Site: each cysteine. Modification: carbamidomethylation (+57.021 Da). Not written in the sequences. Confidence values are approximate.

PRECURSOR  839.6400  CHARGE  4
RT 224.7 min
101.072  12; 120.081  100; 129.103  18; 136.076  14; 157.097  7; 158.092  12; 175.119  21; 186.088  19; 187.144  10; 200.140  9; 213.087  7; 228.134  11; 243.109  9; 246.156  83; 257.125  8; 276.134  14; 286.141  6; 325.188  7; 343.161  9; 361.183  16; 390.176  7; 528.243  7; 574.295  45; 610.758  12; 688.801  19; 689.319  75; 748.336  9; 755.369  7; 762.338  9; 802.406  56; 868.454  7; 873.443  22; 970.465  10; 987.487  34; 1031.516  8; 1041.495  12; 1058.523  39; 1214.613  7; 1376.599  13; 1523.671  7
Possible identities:
* VGPDTERIYDDDFFQN(+0.98)LDGVANALDNVDAR (0.60)
* VGPDTERIYDDDFFQ(+0.98)NLDGVANALDNVDAR (0.30)
* VGPDTERIYDDDFFQNLDGVANALDNVDAR selected as M+1 (0.10)
Species: Homo sapiens
Fragment annotation, taking the likeliest candidate: 175.119 -> y1 | 246.156 -> y2 | 361.183 -> y3 | 574.295 -> y5 | 689.319 -> y6 | 802.406 -> y7 | 873.443 -> y8 | 987.487 -> y9 | 1058.523 -> y10 | 1214.613 -> y12 | 157.097 -> b2 | 755.369 -> b7 | 868.454 -> b8 | 1031.516 -> b9 | 1376.599 -> b12 | 688.801 -> b12(2+) | 1523.671 -> b13 | 762.338 -> b13(2+) | 158.092 -> y1-NH3 | 970.465 -> y9-NH3 | 1041.495 -> y10-NH3 | 129.103 -> a2 | 186.088 -> internal AN | 213.087 -> internal PD | 228.134 -> internal GVA | 257.125 -> internal ANA | 276.134 -> internal FQ | 286.141 -> internal LDG | 343.161 -> internal LDN | 101.072 -> imm. Q | 120.081 -> imm. F | 136.076 -> imm. Y

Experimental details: The analysed material came from Homo sapiens. Sample details: material: peripheral blood mononuclear cells; treatment: untreated control; extract: cytoplasmic proteins; method: LC-MS/MS, Q Exactive. Peptides were produced with trypsin as the protease. The fragmentation method was HCD.